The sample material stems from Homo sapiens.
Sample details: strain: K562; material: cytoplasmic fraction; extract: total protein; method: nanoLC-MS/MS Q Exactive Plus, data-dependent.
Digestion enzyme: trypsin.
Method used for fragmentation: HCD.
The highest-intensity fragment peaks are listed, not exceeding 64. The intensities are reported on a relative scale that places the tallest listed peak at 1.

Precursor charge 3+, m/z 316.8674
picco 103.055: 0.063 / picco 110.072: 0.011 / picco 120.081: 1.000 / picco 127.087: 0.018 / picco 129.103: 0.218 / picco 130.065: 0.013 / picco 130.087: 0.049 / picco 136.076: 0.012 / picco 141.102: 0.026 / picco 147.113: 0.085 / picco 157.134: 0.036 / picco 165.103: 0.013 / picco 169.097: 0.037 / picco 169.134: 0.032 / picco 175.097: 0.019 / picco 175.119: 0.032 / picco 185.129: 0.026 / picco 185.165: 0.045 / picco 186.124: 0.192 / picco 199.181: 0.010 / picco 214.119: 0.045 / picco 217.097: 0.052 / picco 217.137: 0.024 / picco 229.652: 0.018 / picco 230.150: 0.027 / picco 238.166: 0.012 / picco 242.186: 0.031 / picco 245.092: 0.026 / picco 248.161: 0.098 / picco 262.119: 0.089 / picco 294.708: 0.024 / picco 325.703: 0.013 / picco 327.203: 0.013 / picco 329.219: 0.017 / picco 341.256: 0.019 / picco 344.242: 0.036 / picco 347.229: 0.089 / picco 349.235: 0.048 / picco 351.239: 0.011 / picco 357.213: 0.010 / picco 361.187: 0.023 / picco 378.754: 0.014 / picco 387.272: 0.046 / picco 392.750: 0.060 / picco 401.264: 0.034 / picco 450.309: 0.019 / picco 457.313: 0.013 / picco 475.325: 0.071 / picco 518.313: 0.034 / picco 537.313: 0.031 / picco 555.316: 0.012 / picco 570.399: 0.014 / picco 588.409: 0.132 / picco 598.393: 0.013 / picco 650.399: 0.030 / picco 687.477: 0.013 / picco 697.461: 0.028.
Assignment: FNVLKVTK, probability 0.99
Modifications: none; Protein: Small ribosomal subunit protein uS17 (RPS11, P62280)
What each peak is: 120.081: imm F, 129.103: y1-H2O, 186.124: internal NV-CO, 588.409: y5, 248.161: y2, 347.229: y3, 262.119: b2, 147.113: y1, 475.325: y4, 392.750: y7-NH3^2+, 130.087: y1-NH3, 214.119: internal NV, 344.242: y6^2+, 401.264: y7^2+, 242.186: internal LK, 230.150: y2-H2O, 245.092: b2-NH3, 294.708: y5^2+, 361.187: b3, 341.256: internal VLK, 229.652: y4-NH3^2+, 329.219: y3-H2O, 570.399: y5-H2O, 457.313: y4-H2O, 327.203: internal NVL, 687.477: y6, 238.166: y4^2+